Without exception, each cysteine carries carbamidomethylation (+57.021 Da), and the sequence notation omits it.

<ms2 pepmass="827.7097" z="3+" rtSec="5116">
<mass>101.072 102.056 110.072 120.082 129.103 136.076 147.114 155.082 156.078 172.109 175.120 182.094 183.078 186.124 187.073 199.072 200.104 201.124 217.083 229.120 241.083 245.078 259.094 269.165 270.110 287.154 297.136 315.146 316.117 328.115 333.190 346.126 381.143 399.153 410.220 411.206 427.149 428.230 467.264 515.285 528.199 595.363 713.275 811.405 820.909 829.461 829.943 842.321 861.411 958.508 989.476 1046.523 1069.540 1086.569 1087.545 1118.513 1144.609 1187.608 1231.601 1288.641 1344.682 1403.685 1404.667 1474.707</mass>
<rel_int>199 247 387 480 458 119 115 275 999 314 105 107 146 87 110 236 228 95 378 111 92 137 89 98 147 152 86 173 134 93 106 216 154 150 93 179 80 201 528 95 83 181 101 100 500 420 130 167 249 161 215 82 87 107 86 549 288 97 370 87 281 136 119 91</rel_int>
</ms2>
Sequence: QASEEADEFADTTQESFKPTLH - 99%
Modifications: none; Elemental formula: C106H157N27O42; Theoretical neutral mass: 2480.0979 Da; Error: +3.8 ppm; Cleavages seen: 13 of 21; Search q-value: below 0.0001; Protein: Reticulon-like protein (CAALFM_C404800WA, A0A1D8PM53); Organism: Candida albicans
Peak assignments:
156.078,y1
467.264,y4
120.082,imm F
829.461,y7
110.072,imm H
217.083,int SE
172.109,a2
102.056,imm E
199.072,int SE-H2O
200.104,b2
346.126,int SEE
101.072,a1
595.363,y5
842.321,b8-H2O
958.508,y8
399.153,b4-NH3
270.110,b3-NH3
183.078,b2-NH3
245.078,int DE
1403.685,y12
316.117,int EAD
187.073,int AD
182.094,b2-H2O
1086.569,y9
713.275,b7-H2O
811.405,y14^2+
269.165,y2
1187.608,y10
328.115,int SEE-H2O
241.083,int EE-H2O
1474.707,y13
259.094,int EE
1288.641,y11
1069.540,y9-NH3
528.199,b5-NH3

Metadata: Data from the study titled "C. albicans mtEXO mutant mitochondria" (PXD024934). The analysed material came from Candida albicans. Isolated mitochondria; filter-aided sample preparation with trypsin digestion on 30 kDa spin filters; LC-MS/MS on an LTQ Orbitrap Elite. Sample details: material: isolated mitochondria; extract: FASP trypsin digest. Proteins were digested with trypsin. Acquired on LTQ Orbitrap Elite with HCD.